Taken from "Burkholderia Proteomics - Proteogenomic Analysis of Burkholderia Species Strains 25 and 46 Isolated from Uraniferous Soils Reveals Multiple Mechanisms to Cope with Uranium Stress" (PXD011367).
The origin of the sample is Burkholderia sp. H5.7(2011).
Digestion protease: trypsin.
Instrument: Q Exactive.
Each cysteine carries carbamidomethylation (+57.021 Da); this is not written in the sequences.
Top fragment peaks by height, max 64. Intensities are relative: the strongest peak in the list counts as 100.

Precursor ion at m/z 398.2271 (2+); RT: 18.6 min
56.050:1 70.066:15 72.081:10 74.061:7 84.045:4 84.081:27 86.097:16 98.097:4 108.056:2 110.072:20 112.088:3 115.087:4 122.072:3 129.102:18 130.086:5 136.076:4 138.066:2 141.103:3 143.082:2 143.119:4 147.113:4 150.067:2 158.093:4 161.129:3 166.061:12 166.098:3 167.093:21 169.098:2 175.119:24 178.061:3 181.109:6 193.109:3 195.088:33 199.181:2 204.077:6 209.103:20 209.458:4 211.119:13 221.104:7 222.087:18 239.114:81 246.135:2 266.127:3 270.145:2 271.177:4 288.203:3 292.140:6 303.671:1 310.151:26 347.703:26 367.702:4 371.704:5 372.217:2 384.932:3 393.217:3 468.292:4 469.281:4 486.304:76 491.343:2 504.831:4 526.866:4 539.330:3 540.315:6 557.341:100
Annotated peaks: 175.119 -> y1; 288.203 -> y2; 486.304 -> y4; 557.341 -> y5; 347.703 -> y6^2+; 239.114 -> b2; 310.151 -> b3; 158.093 -> y1-NH3; 271.177 -> y2-NH3; 468.292 -> y4-H2O; 469.281 -> y4-NH3; 539.330 -> y5-H2O; 540.315 -> y5-NH3; 221.104 -> b2-H2O; 292.140 -> b3-H2O; 74.061 -> a1; 211.119 -> a2; 141.103 -> int AP-CO; 169.098 -> int AP; 181.109 -> int HA-CO; 209.103 -> int HA; 270.145 -> int APT; 70.066 -> immonium P; 86.097 -> immonium L/I; 110.072 -> immonium H; 112.088 -> immonium R-NH3
Best candidate: THAPTLR (0.99)
PTMs: none; Chemical formula: C34H58N12O10; Monoisotopic mass: 794.4399 Da; Mass error: -0.3 ppm; Matched intensity: 67%; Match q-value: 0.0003; Neutral mass: 794.440 Da; Residues whose order the peaks leave open: P4-T5